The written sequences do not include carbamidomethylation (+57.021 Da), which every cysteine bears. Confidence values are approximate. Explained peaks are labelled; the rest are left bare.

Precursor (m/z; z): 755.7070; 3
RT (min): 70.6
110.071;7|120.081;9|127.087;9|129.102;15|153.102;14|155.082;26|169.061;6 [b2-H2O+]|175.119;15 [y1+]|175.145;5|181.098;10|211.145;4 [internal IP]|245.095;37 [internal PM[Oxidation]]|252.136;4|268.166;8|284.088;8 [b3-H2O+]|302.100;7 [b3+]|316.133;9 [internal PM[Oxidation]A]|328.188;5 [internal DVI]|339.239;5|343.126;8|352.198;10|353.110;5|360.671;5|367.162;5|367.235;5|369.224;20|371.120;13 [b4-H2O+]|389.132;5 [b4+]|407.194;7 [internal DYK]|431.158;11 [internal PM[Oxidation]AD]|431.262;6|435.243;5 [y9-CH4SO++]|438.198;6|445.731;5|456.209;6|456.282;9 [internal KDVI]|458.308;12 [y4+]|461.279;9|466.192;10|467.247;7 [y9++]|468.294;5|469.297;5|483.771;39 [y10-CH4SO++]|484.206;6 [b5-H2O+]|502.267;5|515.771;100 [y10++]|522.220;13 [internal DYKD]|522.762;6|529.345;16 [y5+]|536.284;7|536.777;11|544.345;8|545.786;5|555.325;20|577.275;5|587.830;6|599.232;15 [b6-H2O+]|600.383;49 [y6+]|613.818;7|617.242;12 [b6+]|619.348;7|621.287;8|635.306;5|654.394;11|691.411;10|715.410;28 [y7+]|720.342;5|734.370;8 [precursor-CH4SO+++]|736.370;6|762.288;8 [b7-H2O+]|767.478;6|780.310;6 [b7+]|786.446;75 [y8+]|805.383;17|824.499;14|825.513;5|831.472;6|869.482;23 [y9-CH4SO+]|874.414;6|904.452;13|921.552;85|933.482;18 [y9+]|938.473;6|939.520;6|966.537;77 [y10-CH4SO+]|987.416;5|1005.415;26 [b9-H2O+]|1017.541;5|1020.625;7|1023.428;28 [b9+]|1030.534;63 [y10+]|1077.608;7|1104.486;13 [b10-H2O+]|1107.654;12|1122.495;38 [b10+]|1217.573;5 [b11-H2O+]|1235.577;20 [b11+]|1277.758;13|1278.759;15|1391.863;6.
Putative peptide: EGDSLDYKDVIPM[Oxidation]ADAAGIIR, 99%
Chemical formula: C97H157N25O35S
Mass error: -0.1 ppm
Backbone bonds with an ion: 14 of 20
Order not shown by the fragments: E1-D3, L5-D6, K8-D9, G18-I20

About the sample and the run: The sample was prepared from Homo sapiens. The sample: clinical group: histologically normal; time: adult; material: natural killer cells; extract: SDS-PAGE gel protein fractionation; method: gel fractionation, LTQ Orbitrap Elite; fraction: 06. The protease here was trypsin. For these spectra the fragmentation method was HCD.